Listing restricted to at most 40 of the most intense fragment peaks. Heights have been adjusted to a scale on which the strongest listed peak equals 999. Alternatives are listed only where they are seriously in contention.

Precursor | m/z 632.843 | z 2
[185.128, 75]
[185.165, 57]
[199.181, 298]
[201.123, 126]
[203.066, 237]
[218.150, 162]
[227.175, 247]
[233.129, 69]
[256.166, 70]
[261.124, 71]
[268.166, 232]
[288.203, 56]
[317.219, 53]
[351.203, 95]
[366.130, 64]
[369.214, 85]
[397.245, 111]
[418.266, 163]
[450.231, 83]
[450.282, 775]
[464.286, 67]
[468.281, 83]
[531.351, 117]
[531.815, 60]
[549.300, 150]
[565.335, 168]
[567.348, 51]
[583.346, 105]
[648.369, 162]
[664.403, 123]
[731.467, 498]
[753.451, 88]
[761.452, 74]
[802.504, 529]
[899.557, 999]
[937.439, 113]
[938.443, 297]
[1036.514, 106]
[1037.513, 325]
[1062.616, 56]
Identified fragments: 899.557 [y9], 450.282 [y9^2], 802.504 [y8], 731.467 [y7], 203.066 [b2], 268.166 [int PAV], 418.266 [y4], 218.150 [y2], 201.123 [y2-NH3], 531.351 [y5], 583.346 [int PAVTLT], 369.214 [int PAVT], 261.124 [int YP], 233.129 [int YP-CO], 366.130 [b3], 531.815 [y10^2], 1062.616 [y10], 317.219 [y3]
Candidates:
1) SDYPAVTLTVAK - confident, 99%
Modifications: none | Chemical formula: C57H93N13O19 | Calculated mass: 1263.6711 Da | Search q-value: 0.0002 | From protein: AcrB/AcrD/AcrF family protein (CT2047, Q8KAV4) | Measured neutral mass: 1263.671 Da | Order not fixed by the main ion series: S1-D2, V6-T7, A11-K12

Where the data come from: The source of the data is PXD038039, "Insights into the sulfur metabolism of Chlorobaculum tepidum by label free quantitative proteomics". Organism(s): Chlorobaculum tepidum TLS. Experimental condition: material: extracellular sulfur globules; time: 40 hours post incubation. For digestion, trypsin was used. The data were collected using HCD fragmentation.